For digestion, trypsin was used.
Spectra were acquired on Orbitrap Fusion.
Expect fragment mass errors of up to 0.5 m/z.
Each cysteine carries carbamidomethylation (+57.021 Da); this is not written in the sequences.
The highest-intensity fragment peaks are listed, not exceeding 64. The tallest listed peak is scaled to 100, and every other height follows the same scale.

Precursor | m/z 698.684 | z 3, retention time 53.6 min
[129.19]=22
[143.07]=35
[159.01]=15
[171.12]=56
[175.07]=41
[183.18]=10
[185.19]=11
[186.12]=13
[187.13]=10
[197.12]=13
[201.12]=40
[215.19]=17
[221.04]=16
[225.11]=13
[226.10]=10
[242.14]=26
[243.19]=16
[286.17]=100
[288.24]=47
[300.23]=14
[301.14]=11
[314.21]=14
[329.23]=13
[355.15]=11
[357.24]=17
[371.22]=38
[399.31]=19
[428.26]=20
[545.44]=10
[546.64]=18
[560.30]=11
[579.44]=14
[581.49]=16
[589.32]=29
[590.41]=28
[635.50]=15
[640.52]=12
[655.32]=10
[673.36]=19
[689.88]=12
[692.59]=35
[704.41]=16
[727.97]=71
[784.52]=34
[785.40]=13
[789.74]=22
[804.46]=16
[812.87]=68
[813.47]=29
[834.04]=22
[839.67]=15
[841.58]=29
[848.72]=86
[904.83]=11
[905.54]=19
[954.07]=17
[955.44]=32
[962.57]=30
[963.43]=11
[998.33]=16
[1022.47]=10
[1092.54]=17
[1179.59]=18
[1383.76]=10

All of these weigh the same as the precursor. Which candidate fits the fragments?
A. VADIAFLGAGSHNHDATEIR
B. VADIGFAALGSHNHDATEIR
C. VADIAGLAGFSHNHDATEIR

Candidate C. For the b and y ions, the match counts are 19 for A, 18 for B and 24 for C.

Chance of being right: 99%
Assigned peaks: 143.07 is a2 | 171.12 is b2 | 175.07 is y1 | 286.17 is b3 | 288.24 is y2 | 371.22 is a4 | 399.31 is b4 | 589.32 is y5 | 704.41 is y6 | 727.97 is y13^2 | 784.52 is y14^2 | 812.87 is y15^2 | 839.67 is b17^2 or y16-H2O^2 | 848.72 is y16^2 | 904.83 is y17^2 | 955.44 is y8 | 962.57 is y18^2 | 998.33 is y19^2 | 1092.54 is y9 | 1179.59 is y10 | 1383.76 is y12